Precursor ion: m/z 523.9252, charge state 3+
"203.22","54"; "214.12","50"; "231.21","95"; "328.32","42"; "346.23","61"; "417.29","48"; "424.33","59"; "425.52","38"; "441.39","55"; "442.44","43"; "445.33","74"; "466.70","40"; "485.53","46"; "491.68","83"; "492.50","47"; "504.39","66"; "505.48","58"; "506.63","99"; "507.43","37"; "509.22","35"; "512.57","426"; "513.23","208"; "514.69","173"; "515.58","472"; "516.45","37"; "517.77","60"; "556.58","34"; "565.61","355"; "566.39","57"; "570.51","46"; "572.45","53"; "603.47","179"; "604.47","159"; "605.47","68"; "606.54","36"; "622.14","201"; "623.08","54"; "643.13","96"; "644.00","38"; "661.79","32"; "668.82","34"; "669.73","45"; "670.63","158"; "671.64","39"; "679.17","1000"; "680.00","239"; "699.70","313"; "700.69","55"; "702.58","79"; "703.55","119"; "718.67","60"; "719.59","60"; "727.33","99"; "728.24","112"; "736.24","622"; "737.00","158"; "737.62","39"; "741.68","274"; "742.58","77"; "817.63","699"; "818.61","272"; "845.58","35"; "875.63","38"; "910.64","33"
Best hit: VNNLFHAAMSNHSK
Confidence: secure
Elemental formula: C67H104N22O20S; Mass error: +1.3 ppm; Backbone bonds with an ion: 6 of 13; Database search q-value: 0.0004; Observed mass: 1568.754 Da; Residues whose order the peaks leave open: H6-H12, S13-K14
Annotation:
491.68  y9++
565.61  y10++
622.14  y11++
679.17  y12++
736.24  y13++
214.12  b2
441.39  b4
668.82  b12++
703.55  b13-H2O++ or y6
727.33  y13-NH3++ or y13-H2O++

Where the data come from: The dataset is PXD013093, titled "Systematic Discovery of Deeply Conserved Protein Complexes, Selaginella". Sample from Selaginella moellendorffii. Experimental condition: run type: fraction series; material: green tissue; extract: native protein extract, size exclusion chromatography; fraction: SEC fraction 26. Digestion was done with trypsin. MS/MS acquired on Orbitrap Fusion Lumos. Fragment tolerance: 0.5 m/z.